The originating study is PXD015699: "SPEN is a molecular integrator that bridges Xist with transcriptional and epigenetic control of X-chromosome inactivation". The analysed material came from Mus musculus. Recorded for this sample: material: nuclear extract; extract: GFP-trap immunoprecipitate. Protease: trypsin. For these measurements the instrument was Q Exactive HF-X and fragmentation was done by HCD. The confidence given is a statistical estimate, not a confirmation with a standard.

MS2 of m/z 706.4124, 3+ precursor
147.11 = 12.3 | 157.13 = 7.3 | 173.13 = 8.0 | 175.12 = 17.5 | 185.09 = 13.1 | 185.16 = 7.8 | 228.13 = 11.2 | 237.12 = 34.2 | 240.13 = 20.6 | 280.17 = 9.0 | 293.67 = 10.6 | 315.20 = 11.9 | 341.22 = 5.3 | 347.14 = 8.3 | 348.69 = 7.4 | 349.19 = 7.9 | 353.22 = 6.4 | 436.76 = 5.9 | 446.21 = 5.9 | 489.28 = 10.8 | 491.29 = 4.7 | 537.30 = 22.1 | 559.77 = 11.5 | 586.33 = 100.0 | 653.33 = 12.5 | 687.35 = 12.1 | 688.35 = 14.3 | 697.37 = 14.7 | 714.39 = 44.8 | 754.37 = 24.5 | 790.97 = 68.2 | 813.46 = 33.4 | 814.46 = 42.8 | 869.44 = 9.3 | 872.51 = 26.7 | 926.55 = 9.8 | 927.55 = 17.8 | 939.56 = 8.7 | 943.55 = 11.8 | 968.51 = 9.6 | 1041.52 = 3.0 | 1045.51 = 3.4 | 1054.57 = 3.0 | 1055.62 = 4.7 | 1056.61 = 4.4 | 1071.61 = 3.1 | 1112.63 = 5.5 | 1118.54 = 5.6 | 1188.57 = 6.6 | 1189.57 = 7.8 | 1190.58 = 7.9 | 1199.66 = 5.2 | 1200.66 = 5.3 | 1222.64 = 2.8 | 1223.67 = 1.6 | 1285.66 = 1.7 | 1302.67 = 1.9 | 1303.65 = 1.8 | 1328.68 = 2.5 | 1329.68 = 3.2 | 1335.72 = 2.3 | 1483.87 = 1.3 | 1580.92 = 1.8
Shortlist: {"[Gln->pyro-Glu]-QKPSIPPTLTKAPSLTDLVK": "90%"}
Modified residues: cyclisation to pyroglutamate on the N-terminus
Elemental formula: C97H165N23O29
Monoisotopic mass: 2116.2144 Da
Precursor mass error: +0.5 ppm
Explained intensity: 32%
Cleavages seen: 6 of 19
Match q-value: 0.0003
Order not shown by the fragments: Q1-K2, P3-I5, P7-K11, P13-V19
Annotation: 147.11 y1; 240.13 b2; 436.76 y8(2+); 537.30 b5; 714.39 b7-NH3; 790.97 y15(2+); 813.46 b16-H2O(2+); 872.51 y8; 939.56 y18(2+); 943.55 y9; 1483.87 y14; 1580.92 y15